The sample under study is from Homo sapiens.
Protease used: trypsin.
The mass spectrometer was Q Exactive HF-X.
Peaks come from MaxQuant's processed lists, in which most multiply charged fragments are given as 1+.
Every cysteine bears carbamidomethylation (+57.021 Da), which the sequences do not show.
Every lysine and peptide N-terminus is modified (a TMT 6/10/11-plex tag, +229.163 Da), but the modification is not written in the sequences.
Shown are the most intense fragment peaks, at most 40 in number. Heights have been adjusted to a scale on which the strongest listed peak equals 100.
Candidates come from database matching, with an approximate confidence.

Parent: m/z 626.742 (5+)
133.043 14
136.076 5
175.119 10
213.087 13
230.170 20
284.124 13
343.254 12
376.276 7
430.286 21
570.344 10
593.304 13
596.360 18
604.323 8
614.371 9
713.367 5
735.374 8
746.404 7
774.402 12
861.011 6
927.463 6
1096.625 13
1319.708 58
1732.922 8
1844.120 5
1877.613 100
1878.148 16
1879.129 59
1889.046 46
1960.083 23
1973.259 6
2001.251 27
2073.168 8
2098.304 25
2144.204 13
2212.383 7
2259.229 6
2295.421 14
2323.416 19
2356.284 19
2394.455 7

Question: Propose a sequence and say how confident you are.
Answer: {"LSPSCPDALAPKDPCTANPFRK": "99%"}

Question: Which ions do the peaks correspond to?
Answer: y1 (376.276), y9 (1319.708), y12 (1889.046), y13 (1960.083), y14 (2073.168), y15 (2144.204), y16 (2259.229), y17 (2356.284), b1 (343.254), b2 (430.286), b4 (614.371), b5 (774.402), b4-H2O (596.360), a5 (746.404), int PDA (284.124), int PKD (570.344), immonium C(cam) (133.043), intact tag (230.170)